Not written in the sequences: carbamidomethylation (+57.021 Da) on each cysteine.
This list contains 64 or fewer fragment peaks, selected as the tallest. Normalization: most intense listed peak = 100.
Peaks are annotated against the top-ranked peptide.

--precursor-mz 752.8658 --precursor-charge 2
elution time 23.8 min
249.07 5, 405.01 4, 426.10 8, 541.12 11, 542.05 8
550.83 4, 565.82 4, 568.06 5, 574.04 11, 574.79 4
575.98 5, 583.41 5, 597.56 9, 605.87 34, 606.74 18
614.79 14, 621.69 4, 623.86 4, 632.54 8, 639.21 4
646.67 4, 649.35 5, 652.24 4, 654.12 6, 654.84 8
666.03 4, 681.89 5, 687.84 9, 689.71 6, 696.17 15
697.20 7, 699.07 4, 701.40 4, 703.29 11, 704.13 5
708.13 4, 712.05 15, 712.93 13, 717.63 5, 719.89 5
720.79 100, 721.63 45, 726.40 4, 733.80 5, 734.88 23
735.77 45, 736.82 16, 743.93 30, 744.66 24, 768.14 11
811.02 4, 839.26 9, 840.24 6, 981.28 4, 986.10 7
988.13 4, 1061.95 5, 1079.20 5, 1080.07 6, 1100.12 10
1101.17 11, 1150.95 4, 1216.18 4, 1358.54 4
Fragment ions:
y4 426.10
y5 541.12
y6 654.12
y7 768.14
y8 839.26
y11++ 614.79
y12++ 696.17
b3 405.01
b5 666.03
b9 1079.20
b12 1358.54
y11-H2O++ 605.87
a2 249.07
parent-H2O++ 743.93
parent-NH3++ 744.66
y8 isotope 840.24
Shortlist:
* LYQNM(+15.99)ANLDHAAK [very high, 99%]
Modifications: oxidation on M5
Formula: C64H101N19O21S
Theoretical neutral mass: 1503.7140 Da
Error: +2.0 ppm
Bonds covered: 9 of 12
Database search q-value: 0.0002
Precursor neutral mass: 1503.717 Da
Residues whose order the peaks leave open: N4-M5, H10-A12

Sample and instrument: The digestion used trypsin. Fragmentation | CID. Fragment masses are of low resolution, good to about 0.5 m/z.